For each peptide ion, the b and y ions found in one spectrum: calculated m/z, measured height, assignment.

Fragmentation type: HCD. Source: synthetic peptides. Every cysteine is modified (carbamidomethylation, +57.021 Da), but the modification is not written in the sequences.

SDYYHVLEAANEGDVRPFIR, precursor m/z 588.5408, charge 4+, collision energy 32
175.119 Th / 15 [y1]
203.066 Th / 30 [b2]
288.203 Th / 2 [y2]
333.630 Th / 4 [b5²⁺]
344.716 Th / 2 [y5²⁺]
366.130 Th / 3 [b3]
383.164 Th / 4 [b6²⁺]
394.250 Th / 100 [y6²⁺]
439.706 Th / 2 [b7²⁺]
451.764 Th / 5 [y7²⁺]
480.275 Th / 34 [y8²⁺]
504.227 Th / 4 [b8²⁺]
532.324 Th / 15 [y4]
539.746 Th / 2 [b9²⁺]
544.796 Th / 28 [y9²⁺]
601.817 Th / 82 [y10²⁺]
608.323 Th / 38 [y16³⁺]
637.336 Th / 53 [y11²⁺]
662.678 Th / 11 [y17³⁺]
666.252 Th / 17 [b5]
672.855 Th / 63 [y12²⁺]
717.032 Th / 18 [y18³⁺]
737.376 Th / 53 [y13²⁺]
755.375 Th / 14 [y19³⁺]
765.320 Th / 24 [b6]
787.494 Th / 9 [y6]
793.918 Th / 65 [y14²⁺]
843.452 Th / 39 [y15²⁺]
878.404 Th / 13 [b7]
911.982 Th / 9 [y16²⁺]
1007.447 Th / 14 [b8]
1078.484 Th / 9 [b9]
1149.521 Th / 3 [b10]

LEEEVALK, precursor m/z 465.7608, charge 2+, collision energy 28
147.113 Th / 7 [y1]
243.134 Th / 48 [b2]
260.197 Th / 8 [y2]
331.234 Th / 14 [y3]
344.697 Th / 1 [y6²⁺]
372.177 Th / 3 [b3]
409.219 Th / 1 [y7²⁺]
430.302 Th / 9 [y4]
501.219 Th / 2 [b4]
559.345 Th / 13 [y5]
600.288 Th / 1 [b5]
671.325 Th / 2 [b6]
688.388 Th / 100 [y6]
784.409 Th / 1 [b7]
817.430 Th / 52 [y7]

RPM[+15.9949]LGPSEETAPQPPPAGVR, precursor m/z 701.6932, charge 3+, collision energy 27
298.679 Th / 5 [y6²⁺]
347.206 Th / 40 [y7²⁺]
442.718 Th / 4 [b8²⁺]
459.761 Th / 58 [y9²⁺]
495.280 Th / 7 [y10²⁺]
507.240 Th / 8 [b9²⁺]
557.763 Th / 19 [b10²⁺]
593.282 Th / 13 [b11²⁺]
596.352 Th / 8 [y6]
641.808 Th / 3 [b12²⁺]
693.404 Th / 100 [y7]
705.838 Th / 5 [b13²⁺]
755.387 Th / 4 [b7]
884.429 Th / 6 [b8]
918.516 Th / 62 [y9]
1013.472 Th / 6 [b9]
1114.520 Th / 7 [b10]
1185.557 Th / 68 [b11]
1410.668 Th / 5 [b13]

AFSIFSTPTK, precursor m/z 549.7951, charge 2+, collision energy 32
147.113 Th / 6 [y1]
219.113 Th / 31 [b2]
248.160 Th / 3 [y2]
306.145 Th / 25 [b3]
340.684 Th / 2 [y6²⁺]
345.213 Th / 50 [y3]
419.229 Th / 1 [b4]
446.261 Th / 9 [y4]
533.293 Th / 15 [y5]
680.361 Th / 100 [y6]
793.445 Th / 12 [y7]
880.477 Th / 43 [y8]
1027.546 Th / 1 [y9]

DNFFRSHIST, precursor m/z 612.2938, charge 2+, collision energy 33
120.066 Th / 5 [y1]
207.098 Th / 17 [y2]
230.077 Th / 31 [b2]
320.182 Th / 2 [y3]
377.146 Th / 6 [b3]
452.707 Th / 74 [b7²⁺]
457.241 Th / 1 [y4]
497.759 Th / 4 [y8²⁺]
509.249 Th / 18 [b8²⁺]
552.765 Th / 29 [b9²⁺]
554.780 Th / 4 [y9²⁺]
680.315 Th / 7 [b5]
700.374 Th / 7 [y6]
767.347 Th / 12 [b6]
847.442 Th / 14 [y7]
904.406 Th / 100 [b7]
994.510 Th / 10 [y8]
1017.490 Th / 7 [b8]

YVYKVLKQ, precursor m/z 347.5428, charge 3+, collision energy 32
147.076 Th / 81 [y1]
263.139 Th / 21 [b2]
275.171 Th / 100 [y2]
308.213 Th / 12 [y5²⁺]
388.255 Th / 50 [y3]
389.745 Th / 13 [y6²⁺]
439.279 Th / 3 [y7²⁺]
487.324 Th / 42 [y4]
615.419 Th / 47 [y5]
653.366 Th / 1 [b5]
778.482 Th / 14 [y6]

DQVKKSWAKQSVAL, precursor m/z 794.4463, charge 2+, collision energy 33
132.102 Th / 4 [y1]
203.139 Th / 13 [y2]
244.093 Th / 100 [b2]
302.207 Th / 2 [y3]
343.161 Th / 21 [b3]
517.298 Th / 3 [y5]
536.301 Th / 8 [b9²⁺]
599.351 Th / 9 [b5]
600.330 Th / 14 [b10²⁺]
623.369 Th / 6 [y11²⁺]
643.846 Th / 19 [b11²⁺]
645.393 Th / 7 [y6]
672.904 Th / 4 [y12²⁺]
686.383 Th / 9 [b6]
693.380 Th / 37 [b12²⁺]
716.430 Th / 5 [y7]
728.899 Th / 29 [b13²⁺]
736.933 Th / 5 [y13²⁺]
872.462 Th / 5 [b7]
902.509 Th / 2 [y8]
943.500 Th / 9 [b8]
989.541 Th / 5 [y9]
1071.595 Th / 6 [b9]
1117.636 Th / 9 [y10]
1199.653 Th / 2 [b10]
1245.731 Th / 6 [y11]

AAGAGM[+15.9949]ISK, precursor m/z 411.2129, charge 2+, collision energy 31
143.081 Th / 63 [b2]
147.113 Th / 20 [y1]
200.103 Th / 30 [b3]
234.145 Th / 26 [y2]
311.665 Th / 10 [y6²⁺]
340.176 Th / 3 [y7²⁺]
347.229 Th / 19 [y3]
375.694 Th / 3 [y8²⁺]
494.264 Th / 3 [y4]
551.286 Th / 56 [y5]
622.323 Th / 24 [y6]
679.344 Th / 100 [y7]
750.381 Th / 14 [y8]

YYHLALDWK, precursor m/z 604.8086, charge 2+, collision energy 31
147.113 Th / 20 [y1]
327.134 Th / 4 [b2]
333.192 Th / 100 [y2]
438.716 Th / 1 [b7²⁺]
441.745 Th / 52 [y7²⁺]
448.219 Th / 10 [y3]
464.193 Th / 66 [b3]
523.277 Th / 11 [y8²⁺]
561.303 Th / 9 [y4]
577.277 Th / 15 [b4]
632.340 Th / 34 [y5]
648.314 Th / 14 [b5]
745.424 Th / 37 [y6]
761.398 Th / 6 [b6]
876.425 Th / 22 [b7]
882.483 Th / 28 [y7]
1045.547 Th / 3 [y8]
1062.504 Th / 1 [b8]